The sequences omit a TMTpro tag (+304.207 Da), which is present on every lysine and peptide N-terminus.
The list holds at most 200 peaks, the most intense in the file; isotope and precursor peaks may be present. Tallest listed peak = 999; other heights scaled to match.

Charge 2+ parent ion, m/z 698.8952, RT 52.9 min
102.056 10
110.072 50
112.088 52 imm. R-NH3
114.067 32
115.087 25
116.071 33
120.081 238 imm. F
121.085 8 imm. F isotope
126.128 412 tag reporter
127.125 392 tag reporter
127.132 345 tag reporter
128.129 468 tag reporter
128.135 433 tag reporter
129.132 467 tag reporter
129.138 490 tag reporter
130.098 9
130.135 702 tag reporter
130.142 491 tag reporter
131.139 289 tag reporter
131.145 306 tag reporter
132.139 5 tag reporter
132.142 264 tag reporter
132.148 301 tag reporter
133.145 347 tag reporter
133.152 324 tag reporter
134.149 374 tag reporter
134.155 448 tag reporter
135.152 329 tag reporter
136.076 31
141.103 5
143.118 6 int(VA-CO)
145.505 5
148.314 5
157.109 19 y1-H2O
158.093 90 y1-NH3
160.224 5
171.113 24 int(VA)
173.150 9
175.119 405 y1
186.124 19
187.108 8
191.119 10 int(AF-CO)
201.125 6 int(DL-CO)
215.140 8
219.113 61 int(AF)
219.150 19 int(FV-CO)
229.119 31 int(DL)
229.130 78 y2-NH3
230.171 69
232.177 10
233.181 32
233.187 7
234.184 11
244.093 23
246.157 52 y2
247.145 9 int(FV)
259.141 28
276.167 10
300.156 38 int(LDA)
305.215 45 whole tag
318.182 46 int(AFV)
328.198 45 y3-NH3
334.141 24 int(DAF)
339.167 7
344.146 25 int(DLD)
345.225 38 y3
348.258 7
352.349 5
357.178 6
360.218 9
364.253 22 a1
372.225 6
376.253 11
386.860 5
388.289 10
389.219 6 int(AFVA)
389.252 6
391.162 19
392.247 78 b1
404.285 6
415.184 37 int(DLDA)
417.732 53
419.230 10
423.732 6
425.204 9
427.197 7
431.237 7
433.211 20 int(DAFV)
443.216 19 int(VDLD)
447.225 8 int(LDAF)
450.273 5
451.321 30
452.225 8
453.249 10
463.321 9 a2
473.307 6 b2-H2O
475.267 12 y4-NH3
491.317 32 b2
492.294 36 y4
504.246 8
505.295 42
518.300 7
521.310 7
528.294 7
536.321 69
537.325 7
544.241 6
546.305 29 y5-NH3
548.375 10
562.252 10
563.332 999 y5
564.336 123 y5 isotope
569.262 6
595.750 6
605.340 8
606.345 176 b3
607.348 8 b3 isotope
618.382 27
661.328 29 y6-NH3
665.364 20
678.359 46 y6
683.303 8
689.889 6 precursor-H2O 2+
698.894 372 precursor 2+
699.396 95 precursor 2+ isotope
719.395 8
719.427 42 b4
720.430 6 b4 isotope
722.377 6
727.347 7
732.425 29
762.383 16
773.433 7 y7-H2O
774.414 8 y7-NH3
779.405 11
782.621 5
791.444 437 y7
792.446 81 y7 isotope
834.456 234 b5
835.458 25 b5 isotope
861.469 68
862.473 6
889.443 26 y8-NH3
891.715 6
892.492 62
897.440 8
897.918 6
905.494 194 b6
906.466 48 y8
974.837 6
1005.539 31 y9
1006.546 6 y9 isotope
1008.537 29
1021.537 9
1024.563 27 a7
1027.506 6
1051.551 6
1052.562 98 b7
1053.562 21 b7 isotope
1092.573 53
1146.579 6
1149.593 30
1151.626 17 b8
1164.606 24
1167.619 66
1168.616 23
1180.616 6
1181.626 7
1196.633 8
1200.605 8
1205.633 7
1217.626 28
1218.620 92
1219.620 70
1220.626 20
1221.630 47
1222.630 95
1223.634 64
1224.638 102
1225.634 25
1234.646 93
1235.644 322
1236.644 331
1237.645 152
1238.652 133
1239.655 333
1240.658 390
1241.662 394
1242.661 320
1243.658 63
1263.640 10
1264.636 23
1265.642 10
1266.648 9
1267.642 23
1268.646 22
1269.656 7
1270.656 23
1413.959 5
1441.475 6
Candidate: SVDLDAFVAR, 0.99
Modified residues: only the fixed ones
Elemental formula: C56[13C]7H102N14[15N]2O19
Mass error: +5.4 ppm
Cleavages seen: 9 of 9
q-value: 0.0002
From protein: CD2-associated protein (Cd2ap, Q9JLQ0)
Position in protein: 458-467
Precursor neutral mass: 1395.776 Da
Probable co-eluting peptide: AELNEFLTR (2+, m/z 698.90): y2 276.17, y3 389.25, b2 505.30, y4 536.32, b3 618.38, y5 665.36, b4 732.43, y6 779.41, b5 861.47, y7 892.49, b6 1008.54, y8 1021.54

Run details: The sample was taken from Mus musculus. The proteins had been digested by trypsin. Spectra from Orbitrap Exploris 480, fragmentation method HCD.